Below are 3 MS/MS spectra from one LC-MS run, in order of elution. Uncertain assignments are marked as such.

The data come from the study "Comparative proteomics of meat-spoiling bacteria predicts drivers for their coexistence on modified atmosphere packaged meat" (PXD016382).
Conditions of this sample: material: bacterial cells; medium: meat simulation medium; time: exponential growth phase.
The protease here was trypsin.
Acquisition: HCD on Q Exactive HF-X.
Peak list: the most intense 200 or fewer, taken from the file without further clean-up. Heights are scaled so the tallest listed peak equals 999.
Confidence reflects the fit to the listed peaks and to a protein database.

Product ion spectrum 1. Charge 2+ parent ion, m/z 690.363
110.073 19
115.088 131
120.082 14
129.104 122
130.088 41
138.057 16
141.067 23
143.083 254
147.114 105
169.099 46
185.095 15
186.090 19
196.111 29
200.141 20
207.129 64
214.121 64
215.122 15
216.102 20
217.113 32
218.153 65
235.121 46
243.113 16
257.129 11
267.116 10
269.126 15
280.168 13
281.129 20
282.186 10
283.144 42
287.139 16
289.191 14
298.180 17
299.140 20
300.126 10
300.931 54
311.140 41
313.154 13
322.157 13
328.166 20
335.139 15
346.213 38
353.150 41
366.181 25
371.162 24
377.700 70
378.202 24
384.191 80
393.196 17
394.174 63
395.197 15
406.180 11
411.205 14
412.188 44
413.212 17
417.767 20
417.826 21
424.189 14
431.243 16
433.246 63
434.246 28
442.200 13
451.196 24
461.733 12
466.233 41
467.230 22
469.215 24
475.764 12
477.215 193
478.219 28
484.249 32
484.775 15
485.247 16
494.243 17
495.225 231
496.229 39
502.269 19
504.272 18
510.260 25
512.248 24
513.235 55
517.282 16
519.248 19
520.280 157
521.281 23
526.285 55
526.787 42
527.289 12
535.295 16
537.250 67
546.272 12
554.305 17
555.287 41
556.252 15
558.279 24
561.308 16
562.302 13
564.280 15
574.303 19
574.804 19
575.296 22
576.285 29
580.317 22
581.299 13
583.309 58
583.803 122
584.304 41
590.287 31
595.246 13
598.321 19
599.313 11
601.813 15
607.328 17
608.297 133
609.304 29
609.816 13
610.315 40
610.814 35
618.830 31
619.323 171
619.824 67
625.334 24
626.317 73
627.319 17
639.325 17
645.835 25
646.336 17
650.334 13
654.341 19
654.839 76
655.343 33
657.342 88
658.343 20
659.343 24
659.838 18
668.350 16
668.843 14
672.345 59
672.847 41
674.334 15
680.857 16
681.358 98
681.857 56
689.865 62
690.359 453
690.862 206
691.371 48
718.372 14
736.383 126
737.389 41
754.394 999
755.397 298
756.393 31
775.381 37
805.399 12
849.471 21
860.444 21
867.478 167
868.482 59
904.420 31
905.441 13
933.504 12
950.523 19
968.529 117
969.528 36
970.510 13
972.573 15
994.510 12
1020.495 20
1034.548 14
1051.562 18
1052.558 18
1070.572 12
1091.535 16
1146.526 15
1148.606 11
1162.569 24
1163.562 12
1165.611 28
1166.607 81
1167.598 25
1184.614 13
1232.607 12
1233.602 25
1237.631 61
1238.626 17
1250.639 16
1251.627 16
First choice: AAAN(-nh3)TTLPHSSGAAK [more likely than not]
Peak annotations:
- imm H, 110.073
- a2, 115.088
- y1-18, 129.104
- y1-17, 130.088
- b2, 143.083
- y1, 147.114
- b3-18, 196.111
- y2-18, 200.141
- b3, 214.121
- b3 iso1, 215.122
- internal SGA, 216.102
- y2, 218.153
- internal PH, 235.121
- a4, 283.144
- internal SGAA, 287.139
- y3, 289.191
- internal N(-nh3)TT, 300.126
- b4, 311.140
- internal PHS, 322.157
- y4, 346.213
- internal AN(-nh3)TT, 371.162
- y8^2+, 377.700
- y8^2+ iso1, 378.202
- a5, 384.191
- b5-18, 394.174
- b5, 412.188
- y5, 433.246
- y5 iso1, 434.246
- y10-18^2+, 475.764
- b6-18, 495.225
- b6-18 iso1, 496.229
- y6-18, 502.269
- b6, 513.235
- y6, 520.280
- y6 iso1, 521.281
- y11-18^2+, 526.285
- y11-18^2+ iso1, 526.787
- y11-18^2+ iso2, 527.289
- y11^2+, 535.295
- internal PHSSGA, 537.250
- b12^2+, 546.272
- y12^2+, 583.803
- y12^2+ iso1, 584.304
- b14-18^2+, 608.297
- y13-18^2+, 610.315
- y13-18^2+ iso1, 610.814
- y13^2+, 619.323
- y13^2+ iso1, 619.824
- b7, 626.317
- b7 iso1, 627.319
- y7-18, 639.325
- y14-18^2+, 645.835
- y14-18^2+ iso1, 646.336
- y14^2+, 654.839
- y14^2+ iso1, 655.343
- y7, 657.342
- y7 iso1, 658.343
- precursor-18^2+, 681.358
- precursor-18^2+ iso1, 681.857
- precursor^2+, 690.359
- precursor^2+ iso1, 690.862
- y8-18, 736.383
- y8-18 iso1, 737.389
- y8, 754.394
- y8 iso1, 755.397
- y9-18, 849.471
- b9, 860.444
- y9, 867.478
- y9 iso1, 868.482
- y10-18, 950.523
- y10, 968.529
- y10 iso1, 969.528
- y11-18, 1051.562
- y11-18 iso1, 1052.558
- b12, 1091.535
- b13, 1162.569
- y12, 1166.607
- b14, 1233.602
- y13, 1237.631
- y13 iso1, 1238.626

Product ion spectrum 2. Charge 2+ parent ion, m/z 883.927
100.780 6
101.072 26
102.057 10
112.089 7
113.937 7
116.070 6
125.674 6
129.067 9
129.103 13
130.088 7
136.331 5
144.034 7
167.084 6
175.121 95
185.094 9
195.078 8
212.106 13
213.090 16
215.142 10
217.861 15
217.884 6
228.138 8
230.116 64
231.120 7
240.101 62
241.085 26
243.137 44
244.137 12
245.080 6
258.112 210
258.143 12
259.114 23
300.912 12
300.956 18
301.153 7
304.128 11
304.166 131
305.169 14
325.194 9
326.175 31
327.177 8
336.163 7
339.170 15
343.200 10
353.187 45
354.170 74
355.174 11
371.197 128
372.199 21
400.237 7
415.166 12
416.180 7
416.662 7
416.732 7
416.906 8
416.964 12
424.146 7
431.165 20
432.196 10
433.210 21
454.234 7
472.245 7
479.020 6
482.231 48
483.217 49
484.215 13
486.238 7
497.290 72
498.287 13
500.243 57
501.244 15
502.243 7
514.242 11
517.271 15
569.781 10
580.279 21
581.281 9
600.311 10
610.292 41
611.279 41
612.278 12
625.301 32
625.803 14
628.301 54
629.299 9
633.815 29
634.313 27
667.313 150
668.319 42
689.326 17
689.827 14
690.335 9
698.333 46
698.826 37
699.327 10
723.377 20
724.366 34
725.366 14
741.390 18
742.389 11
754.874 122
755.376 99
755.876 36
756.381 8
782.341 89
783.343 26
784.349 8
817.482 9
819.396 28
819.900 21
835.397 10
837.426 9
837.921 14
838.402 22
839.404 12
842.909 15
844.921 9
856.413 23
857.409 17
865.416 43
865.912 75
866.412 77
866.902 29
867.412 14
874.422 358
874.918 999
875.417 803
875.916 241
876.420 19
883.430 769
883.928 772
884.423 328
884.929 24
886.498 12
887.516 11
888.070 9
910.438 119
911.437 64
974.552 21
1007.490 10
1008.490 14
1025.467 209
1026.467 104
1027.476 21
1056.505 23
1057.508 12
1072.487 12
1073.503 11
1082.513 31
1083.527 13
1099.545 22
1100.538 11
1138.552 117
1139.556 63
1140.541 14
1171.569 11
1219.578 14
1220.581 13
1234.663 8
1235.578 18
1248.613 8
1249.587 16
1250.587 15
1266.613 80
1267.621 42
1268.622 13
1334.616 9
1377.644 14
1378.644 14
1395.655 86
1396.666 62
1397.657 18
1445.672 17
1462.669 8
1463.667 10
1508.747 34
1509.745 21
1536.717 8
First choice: QEIEQIDKDSFEER isolated at M+1 [almost certain]
Peak annotations:
- a1, 101.072
- imm E, 102.057
- imm R-17, 112.089
- y1, 175.121
- internal EI-28, 215.142
- a2, 230.116
- a2 iso1, 231.120
- b2-18, 240.101
- b2-17, 241.085
- internal EI, 243.137
- b2, 258.112
- b2 iso1, 259.114
- y2, 304.166
- y2 iso1, 305.169
- a3, 343.200
- b3-18, 353.187
- b3-17, 354.170
- b3-17 iso1, 355.174
- b3, 371.197
- b3 iso1, 372.199
- y3-17, 416.180
- y3, 433.210
- a4, 472.245
- b4-18, 482.231
- b4-17, 483.217
- b4, 500.243
- b4 iso1, 501.244
- b4 iso2, 502.243
- y9^2+, 569.781
- y4, 580.279
- y4 iso1, 581.281
- a5, 600.311
- b5-18, 610.292
- b5-17, 611.279
- b5-17 iso1, 612.278
- y10-17^2+, 625.301
- y10-17^2+ iso1, 625.803
- b5, 628.301
- b5 iso1, 629.299
- y10^2+, 633.815
- y10^2+ iso1, 634.313
- y5, 667.313
- y5 iso1, 668.319
- y11-18^2+, 689.326
- y11-18^2+ iso1, 689.827
- y11-18^2+ iso2, 690.335
- y11^2+, 698.333
- b6-18, 723.377
- b6-17, 724.366
- b6-17 iso1, 725.366
- b6, 741.390
- b6 iso1, 742.389
- y12^2+, 754.874
- y12^2+ iso1, 755.376
- y12^2+ iso2, 755.876
- y12^2+ iso3, 756.381
- y6, 782.341
- y6 iso1, 783.343
- y6 iso2, 784.349
- y13^2+, 819.396
- y13^2+ iso1, 819.900
- b7-18, 838.402
- b7-18 iso1, 839.404
- b7, 856.413
- b7 iso1, 857.409
- precursor-18^2+, 874.422
- precursor-17^2+, 874.918
- precursor-17^2+ iso1, 875.417
- precursor-17^2+ iso2, 875.916
- precursor-17^2+ iso3, 876.420
- precursor^2+, 883.430
- precursor^2+ iso1, 883.928
- precursor^2+ iso2, 884.423
- precursor^2+ iso3, 884.929
- y7, 910.438
- y7 iso1, 911.437
- y8, 1025.467
- y8 iso1, 1026.467
- y8 iso2, 1027.476
- b9-17, 1082.513
- b9, 1099.545
- b9 iso1, 1100.538
- y9, 1138.552
- y9 iso1, 1139.556
- y10-17, 1249.587
- y10-17 iso1, 1250.587
- y10, 1266.613
- y10 iso1, 1267.621
- y10 iso2, 1268.622
- y11-18, 1377.644
- y11-18 iso1, 1378.644
- y11, 1395.655
- y11 iso1, 1396.666
- b12-17, 1445.672
- y12, 1508.747
- y12 iso1, 1509.745

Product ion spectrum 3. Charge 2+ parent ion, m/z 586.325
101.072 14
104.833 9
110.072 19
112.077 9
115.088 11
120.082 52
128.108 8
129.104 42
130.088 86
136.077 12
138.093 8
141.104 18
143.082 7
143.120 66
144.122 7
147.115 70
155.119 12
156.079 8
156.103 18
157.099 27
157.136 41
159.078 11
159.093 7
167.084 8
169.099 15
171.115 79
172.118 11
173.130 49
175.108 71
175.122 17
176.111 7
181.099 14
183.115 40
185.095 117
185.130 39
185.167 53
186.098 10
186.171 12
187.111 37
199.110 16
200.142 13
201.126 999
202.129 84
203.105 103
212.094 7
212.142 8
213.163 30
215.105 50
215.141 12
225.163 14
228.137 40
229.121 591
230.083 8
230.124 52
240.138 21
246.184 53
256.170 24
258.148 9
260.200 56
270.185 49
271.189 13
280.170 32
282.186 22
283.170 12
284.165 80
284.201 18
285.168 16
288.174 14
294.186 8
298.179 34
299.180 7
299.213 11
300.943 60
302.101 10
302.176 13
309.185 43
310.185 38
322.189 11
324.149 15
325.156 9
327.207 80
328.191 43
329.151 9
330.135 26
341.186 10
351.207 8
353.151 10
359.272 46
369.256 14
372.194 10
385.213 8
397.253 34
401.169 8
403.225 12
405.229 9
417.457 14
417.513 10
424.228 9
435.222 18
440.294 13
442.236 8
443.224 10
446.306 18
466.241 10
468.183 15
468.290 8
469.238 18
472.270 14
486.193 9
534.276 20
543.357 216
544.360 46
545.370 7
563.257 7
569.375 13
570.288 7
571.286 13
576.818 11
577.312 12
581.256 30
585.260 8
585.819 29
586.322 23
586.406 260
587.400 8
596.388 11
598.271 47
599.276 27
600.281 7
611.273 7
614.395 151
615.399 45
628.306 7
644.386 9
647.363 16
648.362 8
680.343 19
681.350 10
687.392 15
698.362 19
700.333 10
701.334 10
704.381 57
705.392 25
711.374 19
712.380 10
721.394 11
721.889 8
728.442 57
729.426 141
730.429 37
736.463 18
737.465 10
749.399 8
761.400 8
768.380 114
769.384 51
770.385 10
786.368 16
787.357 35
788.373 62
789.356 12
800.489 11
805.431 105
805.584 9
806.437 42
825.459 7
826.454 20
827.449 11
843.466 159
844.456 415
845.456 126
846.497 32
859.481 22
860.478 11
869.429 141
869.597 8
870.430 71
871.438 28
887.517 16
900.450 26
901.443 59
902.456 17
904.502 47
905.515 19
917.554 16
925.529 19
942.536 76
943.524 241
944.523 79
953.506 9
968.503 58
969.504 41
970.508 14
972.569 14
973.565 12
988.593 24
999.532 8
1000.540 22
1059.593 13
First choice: DLVDN(deam)APSIVK [almost certain]
Peak annotations:
- y1-18, 129.104
- y1-17, 130.088
- internal AP-28, 141.104
- y1, 147.115
- internal PS-28, 157.099
- internal PS-18, 167.084
- internal AP, 169.099
- internal PS, 185.095
- internal LV-28, 185.167
- internal PS iso1, 186.098
- internal LV-28 iso1, 186.171
- internal VD-28, 187.111
- a2, 201.126
- a2 iso1, 202.129
- internal LV, 213.163
- internal VD, 215.105
- b2, 229.121
- b2 iso1, 230.124
- y2, 246.184
- internal PSI-18, 280.170
- internal PSI, 298.179
- internal PSI iso1, 299.180
- internal DN(deam)A, 302.101
- b3, 328.191
- internal VDN(deam), 330.135
- y3, 359.272
- internal PSIV, 397.253
- internal VDN(deam)A, 401.169
- b4, 443.224
- y4, 446.306
- y9^2+, 472.270
- y5, 543.357
- y5 iso1, 544.360
- precursor-18^2+, 577.312
- precursor^2+, 586.322
- y6-18, 596.388
- b6-18, 611.273
- y6, 614.395
- y6 iso1, 615.399
- y7, 729.426
- y7 iso1, 730.429
- y8, 844.456
- y8 iso1, 845.456
- y9, 943.524
- y9 iso1, 944.523